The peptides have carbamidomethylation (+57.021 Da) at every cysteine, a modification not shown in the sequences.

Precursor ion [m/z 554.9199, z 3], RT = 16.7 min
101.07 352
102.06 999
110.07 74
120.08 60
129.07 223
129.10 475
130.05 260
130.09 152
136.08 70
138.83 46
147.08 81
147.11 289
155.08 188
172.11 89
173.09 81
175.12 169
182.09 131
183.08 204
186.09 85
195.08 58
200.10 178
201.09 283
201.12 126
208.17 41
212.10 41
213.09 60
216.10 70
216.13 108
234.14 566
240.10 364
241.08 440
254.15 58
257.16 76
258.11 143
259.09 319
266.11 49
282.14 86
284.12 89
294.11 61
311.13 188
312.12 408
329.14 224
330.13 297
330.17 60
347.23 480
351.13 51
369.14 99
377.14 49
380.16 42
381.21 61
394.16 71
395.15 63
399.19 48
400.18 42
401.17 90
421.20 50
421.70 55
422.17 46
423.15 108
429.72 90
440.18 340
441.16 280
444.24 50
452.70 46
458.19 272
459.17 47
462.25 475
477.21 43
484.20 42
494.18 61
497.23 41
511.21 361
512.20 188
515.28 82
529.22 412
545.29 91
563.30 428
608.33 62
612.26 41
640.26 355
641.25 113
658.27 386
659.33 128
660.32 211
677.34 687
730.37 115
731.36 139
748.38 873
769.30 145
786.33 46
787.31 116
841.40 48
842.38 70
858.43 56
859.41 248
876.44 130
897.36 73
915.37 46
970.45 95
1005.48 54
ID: QAEEAEEQANTN(deam)LSK
Certainty: 99%
Other contenders: nothing close
Mods: deamidation on N12 | Formula: C66H107N19O31 | Theoretical neutral mass: 1661.7380 Da | Precursor error: -0.1 ppm | Bond coverage: 13 of 14 | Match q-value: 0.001 | Observed mass: 1661.738 Da | Order not shown by the fragments: Q1-A2
Fragment ions: a1 at 101.07, immonium E at 102.06, y1-H2O at 129.10, y1-NH3 at 130.09, y1 at 147.11, a2 at 172.11, int(AE-CO) at 173.09, b2-H2O at 182.09, b2-NH3 at 183.08, int(AN) at 186.09, b2 at 200.10, int(AE) at 201.09, int(LS) at 201.12, int(NT) at 216.10, y2-H2O at 216.13, y2 at 234.14, int(EQ-H2O) at 240.10, int(EE-H2O) at 241.08, int(EQ) at 258.11, int(EE) at 259.09, b3-H2O at 311.13, b3-NH3 at 312.12, b3 at 329.14, int(AEE) at 330.13, int(TN(deam)L) at 330.17, y3 at 347.23, int(AEEA) at 401.17, y8-H2O++ at 429.72, b4-H2O at 440.18, b4-NH3 at 441.16, y4-H2O at 444.24, b4 at 458.19, int(EEAE) at 459.17, y4 at 462.25, b5-H2O at 511.21, b5-NH3 at 512.20, b5 at 529.22, y5-H2O at 545.29, y5 at 563.30, b6-H2O at 640.26, b6 at 658.27, y6-H2O at 659.33, y6-NH3 at 660.32, y6 at 677.34, y7-H2O at 730.37, y7-NH3 at 731.36, y7 at 748.38, b7-H2O at 769.30, b7 at 787.31, y8-H2O at 858.43, y8-NH3 at 859.41, y8 at 876.44, b8-H2O at 897.36, b8 at 915.37, y9 at 1005.48

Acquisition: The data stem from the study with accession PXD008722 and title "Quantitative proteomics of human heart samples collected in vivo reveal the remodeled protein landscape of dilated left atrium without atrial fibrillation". The origin of the sample is Homo sapiens. Proteins were proteolysed with trypsin. Instrument used: Q Exactive. Fragmentation used: HCD.